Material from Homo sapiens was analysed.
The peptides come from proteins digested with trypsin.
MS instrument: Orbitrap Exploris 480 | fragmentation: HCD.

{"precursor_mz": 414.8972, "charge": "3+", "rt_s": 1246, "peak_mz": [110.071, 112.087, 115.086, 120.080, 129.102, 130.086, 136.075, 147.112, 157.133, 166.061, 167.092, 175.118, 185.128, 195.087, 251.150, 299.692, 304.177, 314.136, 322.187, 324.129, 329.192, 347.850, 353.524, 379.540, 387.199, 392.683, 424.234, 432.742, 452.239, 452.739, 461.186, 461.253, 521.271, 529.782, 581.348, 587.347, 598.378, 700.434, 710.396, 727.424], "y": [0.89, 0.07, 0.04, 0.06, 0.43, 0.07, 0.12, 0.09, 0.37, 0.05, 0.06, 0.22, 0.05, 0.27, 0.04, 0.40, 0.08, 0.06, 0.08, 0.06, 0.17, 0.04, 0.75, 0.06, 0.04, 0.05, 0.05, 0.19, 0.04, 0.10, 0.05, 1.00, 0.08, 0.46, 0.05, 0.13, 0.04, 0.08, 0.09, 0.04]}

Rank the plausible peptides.
ALHGHELRPGR
Posterior probability: 0.99

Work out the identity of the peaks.
m/z 110.07: imm H
m/z 112.09: imm R-NH3
m/z 157.13: a2
m/z 167.09: int(HG-CO)
m/z 175.12: y1
m/z 185.13: b2
m/z 195.09: int(HG)
m/z 251.15: int(LH)
m/z 299.69: y5^2
m/z 304.18: b3-H2O
m/z 322.19: b3
m/z 324.13: int(GHE)
m/z 329.19: y3
m/z 353.52: y9^3
m/z 424.23: y7-NH3^2
m/z 432.74: y7^2
m/z 452.74: y8-NH3^2
m/z 461.19: int(HGHE)
m/z 461.25: y8^2
m/z 521.27: y9-NH3^2
m/z 529.78: y9^2
m/z 581.35: y5-NH3
m/z 598.38: y5
m/z 710.40: y6-NH3
m/z 727.42: y6